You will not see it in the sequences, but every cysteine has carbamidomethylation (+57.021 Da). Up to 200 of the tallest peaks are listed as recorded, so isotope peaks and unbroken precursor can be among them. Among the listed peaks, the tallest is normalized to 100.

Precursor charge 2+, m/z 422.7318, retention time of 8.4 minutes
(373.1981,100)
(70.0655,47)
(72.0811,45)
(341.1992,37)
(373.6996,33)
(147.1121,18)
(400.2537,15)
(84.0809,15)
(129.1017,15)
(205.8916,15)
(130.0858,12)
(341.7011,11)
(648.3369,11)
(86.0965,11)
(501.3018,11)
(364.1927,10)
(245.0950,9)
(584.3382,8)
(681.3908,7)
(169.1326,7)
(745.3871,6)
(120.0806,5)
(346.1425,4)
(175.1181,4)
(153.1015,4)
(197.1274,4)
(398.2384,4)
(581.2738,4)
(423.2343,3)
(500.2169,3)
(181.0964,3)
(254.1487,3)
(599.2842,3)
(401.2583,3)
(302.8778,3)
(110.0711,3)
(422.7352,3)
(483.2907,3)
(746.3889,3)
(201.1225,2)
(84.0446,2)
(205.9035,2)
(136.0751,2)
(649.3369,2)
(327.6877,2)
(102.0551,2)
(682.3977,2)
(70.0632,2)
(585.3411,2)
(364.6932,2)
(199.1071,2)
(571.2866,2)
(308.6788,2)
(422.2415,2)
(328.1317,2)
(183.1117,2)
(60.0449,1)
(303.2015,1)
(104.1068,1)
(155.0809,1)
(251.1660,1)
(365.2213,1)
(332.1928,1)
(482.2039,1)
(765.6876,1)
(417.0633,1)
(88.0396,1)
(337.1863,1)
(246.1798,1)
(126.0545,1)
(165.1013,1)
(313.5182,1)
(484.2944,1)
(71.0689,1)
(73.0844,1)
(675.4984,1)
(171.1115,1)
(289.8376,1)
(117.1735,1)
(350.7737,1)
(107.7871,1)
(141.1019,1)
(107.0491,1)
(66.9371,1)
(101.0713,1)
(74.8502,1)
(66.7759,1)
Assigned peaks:
70.0655,imm(P)
71.0689,imm(P) M+1
72.0811,imm(V)
73.0844,imm(V) M+1
84.0809,imm(K-NH3)
129.1017,y1-H2O
130.0858,y1-NH3
147.1121,y1
155.0809,int. PG
169.1326,a2
171.1115,int. TP-CO
181.0964,int. TP-H2O
197.1274,b2
199.1071,int. TP
245.0950,int. PM(ox)
246.1798,y2
254.1487,int. PGV
303.2015,y3
328.1317,int. PM(ox)T-H2O
341.1992,y7-CH4SO(2+)
341.7011,y7-CH4SO(2+) M+1
346.1425,int. PM(ox)T
364.1927,y7-H2O(2+)
364.6932,y7-H2O(2+) M+1
373.1981,y7(2+)
373.6996,y7(2+) M+1
400.2537,y4
401.2583,y4 M+1
422.7352,prec(2+)
483.2907,y5-H2O
484.2944,y5-H2O M+1
500.2169,int. PM(ox)TPG
501.3018,y5
571.2866,a6
581.2738,b6-H2O
584.3382,y6-CH4SO
585.3411,y6-CH4SO M+1
599.2842,b6
648.3369,y6
649.3369,y6 M+1
681.3908,y7-CH4SO
682.3977,y7-CH4SO M+1
745.3871,y7
746.3889,y7 M+1
Leading candidate: VPM(ox)TPGVK - 0.99
Modifications: oxidation on M3; Calculated mass: 843.4524 Da; Cleavages seen: 7 of 7; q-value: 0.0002; Protein: Sarcoplasmic/endoplasmic reticulum calcium ATPase 2 (Atp2a2, O55143); Position in protein: 534-541; Measured neutral mass: 843.449 Da

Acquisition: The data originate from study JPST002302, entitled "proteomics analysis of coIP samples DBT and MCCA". The sample analysed here came from Mus musculus. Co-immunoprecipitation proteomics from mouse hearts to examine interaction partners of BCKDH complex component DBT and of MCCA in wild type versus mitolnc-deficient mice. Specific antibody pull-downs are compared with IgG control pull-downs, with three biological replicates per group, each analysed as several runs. For digestion, trypsin was used. The peptide ions were fragmented by HCD; the mass spectrometer was Q Exactive.